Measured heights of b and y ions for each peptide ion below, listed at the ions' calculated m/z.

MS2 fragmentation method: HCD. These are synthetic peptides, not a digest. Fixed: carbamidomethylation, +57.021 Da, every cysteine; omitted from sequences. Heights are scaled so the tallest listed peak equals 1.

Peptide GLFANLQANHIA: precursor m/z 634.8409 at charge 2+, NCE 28
171.113, 0.30 "b2"
203.139, 0.09 "y2"
318.181, 1.00 "b3"
340.198, 0.25 "y3"
383.714, 0.02 "y7^2"
389.218, 0.24 "b4"
440.735, 0.08 "y8^2"
454.241, 0.29 "y4"
476.254, 0.05 "y9^2"
503.261, 0.13 "b5"
525.278, 0.72 "y5"
533.775, 0.09 "b10^2"
549.788, 0.49 "y10^2"
590.317, 0.05 "b11^2"
606.330, 0.05 "y11^2"
616.345, 0.22 "b6"
653.337, 0.81 "y6"
744.404, 0.04 "b7"
766.421, 0.56 "y7"
880.464, 0.93 "y8"
951.501, 0.85 "y9"
1066.543, 0.06 "b10"
1098.569, 0.33 "y10"

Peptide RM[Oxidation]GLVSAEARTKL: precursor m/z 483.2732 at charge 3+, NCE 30
132.102, 0.44 "y1"
237.628, 0.12 "b4^2"
287.163, 0.08 "b5^2"
294.695, 0.24 "y5^2"
330.679, 0.16 "b6^2"
359.216, 0.08 "y6^2"
361.165, 0.20 "b3"
394.735, 0.28 "y7^2"
438.251, 0.48 "y8^2"
474.249, 1.00 "b4"
544.287, 0.08 "b10^2"
573.318, 0.68 "b5"
588.383, 0.48 "y5"
658.859, 0.60 "b12^2"
660.350, 0.28 "b6"
717.425, 0.64 "y6"
731.387, 0.20 "b7"
788.462, 0.36 "y7"
875.495, 0.72 "y8"

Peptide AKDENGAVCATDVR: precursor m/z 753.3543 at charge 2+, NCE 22
175.119, 0.07 "y1"
200.139, 0.15 "b2"
274.187, 1.00 "y2"
315.166, 0.10 "b3"
389.214, 0.02 "y3"
444.209, 0.08 "b4"
490.262, 0.04 "y4"
558.252, 0.08 "b5"
561.299, 0.07 "y5"
686.310, 0.08 "b7"
717.836, 0.02 "y13^2"
721.330, 0.28 "y6"
785.379, 0.19 "b8"
820.398, 0.21 "y7"
891.435, 0.06 "y8"
948.457, 0.14 "y9"
1016.447, 0.02 "b10"
1062.500, 0.12 "y10"
1191.542, 0.08 "y11"
1232.521, 0.58 "b12"
1306.569, 0.21 "y12"

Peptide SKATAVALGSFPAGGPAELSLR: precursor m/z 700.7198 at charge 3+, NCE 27
175.119, 0.02 "y1"
216.134, 0.02 "b2"
371.727, 0.02 "b8^2"
375.235, 0.04 "y3"
393.229, 0.14 "y7^2"
400.237, 0.01 "b9^2"
421.740, 0.04 "y8^2"
443.753, 0.02 "b10^2"
450.251, 0.02 "y9^2"
459.256, 0.03 "b5"
485.769, 0.01 "y10^2"
488.319, 0.06 "y4"
517.287, 0.02 "b11^2"
534.296, 1.00 "y11^2"
558.325, 0.07 "b6"
565.814, 0.01 "b12^2"
607.830, 0.11 "y12^2"
617.362, 0.05 "y5"
629.362, 0.07 "b7"
688.399, 0.04 "y6"
742.446, 0.07 "b8"
785.452, 0.17 "y7"
799.467, 0.04 "b9"
842.473, 0.11 "y8"
886.499, 0.12 "b10"
899.495, 0.30 "y9"
970.532, 0.16 "y10"
1033.568, 0.19 "b11"
1067.584, 0.51 "y11"
1201.658, 0.01 "b13"
1214.653, 0.01 "y12"
1258.679, 0.01 "b14"
1315.700, 0.03 "b15"
1358.706, 0.01 "y14"

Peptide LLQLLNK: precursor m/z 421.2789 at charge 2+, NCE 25
147.113, 0.05 "y1"
227.175, 0.50 "b2"
261.156, 0.23 "y2"
308.195, 0.06 "y5^2"
355.234, 0.20 "b3"
364.737, 0.10 "y6^2"
374.240, 0.19 "y3"
468.318, 0.04 "b4"
487.324, 0.31 "y4"
615.382, 1.00 "y5"
728.466, 0.30 "y6"